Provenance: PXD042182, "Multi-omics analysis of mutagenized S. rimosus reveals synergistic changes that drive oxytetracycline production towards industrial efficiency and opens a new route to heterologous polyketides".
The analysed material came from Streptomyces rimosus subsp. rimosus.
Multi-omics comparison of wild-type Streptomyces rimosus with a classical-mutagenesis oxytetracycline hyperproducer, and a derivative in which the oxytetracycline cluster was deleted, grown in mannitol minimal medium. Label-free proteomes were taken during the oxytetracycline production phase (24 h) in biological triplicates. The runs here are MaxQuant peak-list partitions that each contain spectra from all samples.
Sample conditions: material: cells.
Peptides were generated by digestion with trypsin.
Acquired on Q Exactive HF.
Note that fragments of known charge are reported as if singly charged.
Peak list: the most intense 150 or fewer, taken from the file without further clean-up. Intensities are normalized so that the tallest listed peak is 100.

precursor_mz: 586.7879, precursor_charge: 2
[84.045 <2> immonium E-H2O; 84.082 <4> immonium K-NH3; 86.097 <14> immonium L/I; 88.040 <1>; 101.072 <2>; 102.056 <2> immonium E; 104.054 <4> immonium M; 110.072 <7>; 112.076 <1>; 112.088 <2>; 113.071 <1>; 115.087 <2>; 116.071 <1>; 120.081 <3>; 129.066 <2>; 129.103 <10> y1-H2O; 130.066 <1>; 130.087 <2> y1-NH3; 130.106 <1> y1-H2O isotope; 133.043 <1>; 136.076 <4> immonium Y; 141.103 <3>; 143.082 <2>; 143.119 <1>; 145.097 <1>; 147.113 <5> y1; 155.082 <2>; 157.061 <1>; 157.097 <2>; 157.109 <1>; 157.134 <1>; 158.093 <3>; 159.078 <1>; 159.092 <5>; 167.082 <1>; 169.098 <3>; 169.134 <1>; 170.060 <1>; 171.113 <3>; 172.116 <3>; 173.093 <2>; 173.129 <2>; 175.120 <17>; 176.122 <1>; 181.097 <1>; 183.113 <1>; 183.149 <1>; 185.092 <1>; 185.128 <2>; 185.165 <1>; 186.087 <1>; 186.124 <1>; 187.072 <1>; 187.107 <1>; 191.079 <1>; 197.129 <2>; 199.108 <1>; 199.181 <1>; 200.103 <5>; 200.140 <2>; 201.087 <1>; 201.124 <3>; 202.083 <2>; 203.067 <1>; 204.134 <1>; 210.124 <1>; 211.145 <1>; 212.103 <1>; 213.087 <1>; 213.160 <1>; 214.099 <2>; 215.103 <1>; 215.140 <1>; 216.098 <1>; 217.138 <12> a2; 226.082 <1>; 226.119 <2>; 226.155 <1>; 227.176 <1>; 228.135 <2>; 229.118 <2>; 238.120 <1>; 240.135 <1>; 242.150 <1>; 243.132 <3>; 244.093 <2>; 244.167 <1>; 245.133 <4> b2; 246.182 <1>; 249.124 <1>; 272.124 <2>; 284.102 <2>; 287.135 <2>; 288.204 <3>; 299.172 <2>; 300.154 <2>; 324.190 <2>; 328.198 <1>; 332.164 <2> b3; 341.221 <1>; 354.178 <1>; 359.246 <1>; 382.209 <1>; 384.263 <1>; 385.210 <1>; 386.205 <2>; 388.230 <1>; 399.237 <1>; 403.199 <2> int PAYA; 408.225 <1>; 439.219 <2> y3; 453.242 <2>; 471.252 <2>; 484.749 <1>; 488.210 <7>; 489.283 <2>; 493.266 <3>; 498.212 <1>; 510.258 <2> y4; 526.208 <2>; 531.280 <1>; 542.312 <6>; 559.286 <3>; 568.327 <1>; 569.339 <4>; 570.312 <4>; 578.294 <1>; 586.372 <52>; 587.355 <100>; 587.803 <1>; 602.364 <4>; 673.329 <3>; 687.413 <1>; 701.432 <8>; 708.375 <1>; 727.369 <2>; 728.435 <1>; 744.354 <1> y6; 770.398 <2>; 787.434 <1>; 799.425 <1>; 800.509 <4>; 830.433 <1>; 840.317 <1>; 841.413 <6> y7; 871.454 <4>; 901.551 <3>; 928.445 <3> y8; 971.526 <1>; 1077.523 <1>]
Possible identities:
1) MLSPAYAYEK: probable, 90%
PTMs: none
Precursor error: +2.5 ppm
Organism: Streptomyces rimosus
Order not fixed by the main ion series: M1-L2, A5-Y6, Y8-E9